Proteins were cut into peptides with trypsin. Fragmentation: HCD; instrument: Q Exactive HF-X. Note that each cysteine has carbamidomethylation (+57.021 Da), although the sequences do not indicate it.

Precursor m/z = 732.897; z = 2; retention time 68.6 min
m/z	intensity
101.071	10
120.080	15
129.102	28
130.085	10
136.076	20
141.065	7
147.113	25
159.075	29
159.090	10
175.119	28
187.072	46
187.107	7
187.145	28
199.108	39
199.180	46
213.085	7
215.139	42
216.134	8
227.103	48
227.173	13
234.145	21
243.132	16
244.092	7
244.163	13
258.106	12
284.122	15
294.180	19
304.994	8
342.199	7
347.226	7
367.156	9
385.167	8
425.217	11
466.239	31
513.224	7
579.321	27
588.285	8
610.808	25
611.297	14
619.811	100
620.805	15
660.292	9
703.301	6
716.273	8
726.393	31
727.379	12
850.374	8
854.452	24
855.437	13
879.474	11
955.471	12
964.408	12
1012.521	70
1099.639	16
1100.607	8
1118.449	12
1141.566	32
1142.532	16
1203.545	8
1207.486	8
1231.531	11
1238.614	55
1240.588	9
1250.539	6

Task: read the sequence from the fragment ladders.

The precursor ion (m/z 732.897, charge 2+) has a neutral mass of 1463.779 Da.

y series, read from the C-terminus, beginning at water plus a proton (19.018):
y1 175.119: +156.101 = R
y(n) 466.239: +291.120 = a gap that could be Q + Y
y(n) 579.321: +113.082 = L/I
y(n) 726.393: +147.072 = F
y(n) 854.452: +128.059 = Q
y(n) 1012.521: +158.069 = a gap that could be A + S, or G + T
y(n) 1141.566: +129.045 = E
y(n) 1238.614: +97.048 = P
End of the y ladder to MH+: 226.17 = maybe L/I + L/I

These singly charged ions give only part of the sequence: (226.17 Da)PE(158.069 Da)QFL(291.120 Da)R. Mass does not tell L from I, so L stands for either.

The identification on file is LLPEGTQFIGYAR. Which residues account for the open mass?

- LL: calculated 226.168, observed 226.17
- GT: calculated 158.069, observed 158.069
- GYA: calculated 291.122, observed 291.120
The whole peptide comes to 1463.777 Da, against 1463.779 measured.

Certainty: high
Annotated peaks: 619.811 (y11++); 1012.521 (y9); 1238.614 (y11); 227.103 (int(PE)); 187.072 (int(EG)); 199.180 (a2); 199.108 (int(PE-CO)); 1141.566 (y10); 466.239 (y4); 726.393 (y6); 159.075 (int(GT)); 175.119 (y1); 579.321 (y5); 610.808 (y11-H2O++); 854.452 (y7); 136.076 (Imm-Y); 284.122 (int(PEG)); 120.080 (Imm-F); 611.297 (y11-NH3++); 227.173 (b2); 101.071 (Imm-Q); 141.065 (int(GT-H2O))